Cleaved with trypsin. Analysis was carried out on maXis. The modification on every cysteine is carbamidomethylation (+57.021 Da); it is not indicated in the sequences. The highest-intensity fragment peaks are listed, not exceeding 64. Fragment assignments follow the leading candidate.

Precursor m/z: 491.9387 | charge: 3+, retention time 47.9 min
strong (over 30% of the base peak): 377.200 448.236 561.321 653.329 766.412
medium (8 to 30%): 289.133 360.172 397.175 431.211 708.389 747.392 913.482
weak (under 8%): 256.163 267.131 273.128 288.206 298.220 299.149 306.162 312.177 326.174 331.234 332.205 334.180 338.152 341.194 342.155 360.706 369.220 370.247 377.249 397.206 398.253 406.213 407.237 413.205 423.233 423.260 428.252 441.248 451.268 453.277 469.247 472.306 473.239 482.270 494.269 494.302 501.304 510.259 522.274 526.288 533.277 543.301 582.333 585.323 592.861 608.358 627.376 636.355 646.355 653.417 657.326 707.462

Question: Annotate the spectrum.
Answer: y2 = 306.162, y3 = 377.200, y4 = 448.236, y5 = 561.321, y6 = 708.389, b5 = 441.248, b7 = 653.329, b8 = 766.412, b9 = 913.482, y2-17 = 289.133, y3-17 = 360.172, y4-17 = 431.211, b5-18 = 423.233, internal PDI = 326.174, internal PSPD = 397.175, internal SPDI = 413.205, internal PDIF = 473.239, internal PSPDI = 510.259, internal PSPDIF = 657.326

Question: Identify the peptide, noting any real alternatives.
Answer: AGKPSPDIFLAAMR
Match confidence: 99%